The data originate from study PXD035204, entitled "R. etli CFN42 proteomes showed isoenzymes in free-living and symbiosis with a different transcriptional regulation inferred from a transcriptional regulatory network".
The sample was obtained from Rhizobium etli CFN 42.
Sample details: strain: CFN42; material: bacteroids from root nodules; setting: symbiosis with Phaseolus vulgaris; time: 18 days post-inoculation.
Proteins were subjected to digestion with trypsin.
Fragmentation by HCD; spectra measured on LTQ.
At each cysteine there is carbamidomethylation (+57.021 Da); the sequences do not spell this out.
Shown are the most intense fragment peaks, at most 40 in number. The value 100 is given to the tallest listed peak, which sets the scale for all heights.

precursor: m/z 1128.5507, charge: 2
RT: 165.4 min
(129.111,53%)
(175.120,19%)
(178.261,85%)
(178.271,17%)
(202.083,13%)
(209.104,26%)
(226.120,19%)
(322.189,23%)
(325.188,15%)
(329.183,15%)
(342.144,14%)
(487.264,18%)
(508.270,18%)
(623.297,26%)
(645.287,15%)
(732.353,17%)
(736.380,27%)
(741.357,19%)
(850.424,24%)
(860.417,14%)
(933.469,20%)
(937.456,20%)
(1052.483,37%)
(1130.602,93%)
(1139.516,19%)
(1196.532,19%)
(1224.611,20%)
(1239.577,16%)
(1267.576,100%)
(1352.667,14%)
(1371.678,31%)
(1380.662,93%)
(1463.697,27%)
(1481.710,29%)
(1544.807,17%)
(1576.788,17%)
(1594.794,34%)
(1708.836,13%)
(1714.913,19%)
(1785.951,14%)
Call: HALWDLNSDSGAITLNSSAGNL
Conf.: 0.99
Molecular formula: C96H150N28O35
Theoretical neutral mass: 2255.0818 Da
Error: +2.2 ppm
Bonds covered: 15 of 21
From protein: Hypothetical conserved protein (RHE_PA00136, Q2K2M2)
Residues: 39-60
Taxon: Rhizobium etli
Measured neutral mass: 2255.087 Da
Peptide ends: one end was not made by the enzyme
Residues whose order the peaks leave open: H1-A2, S17-L22
Annotated peaks:
- 202.083: NS internal
- 209.104: b2+
- 322.189: b3+
- 329.183: TLN internal
- 508.270: b4+
- 623.297: b5+
- 645.287: y7-NH3+
- 732.353: b14-H2O++
- 736.380: b6+
- 741.357: b14++
- 850.424: b7+
- 937.456: b8+
- 1052.483: b9+
- 1139.516: b10+
- 1196.532: b11+
- 1239.577: a12+
- 1267.576: b12+
- 1352.667: a13+
- 1380.662: b13+
- 1463.697: b14-H2O+
- 1481.710: b14+
- 1576.788: b15-H2O+
- 1594.794: b15+
- 1708.836: b16+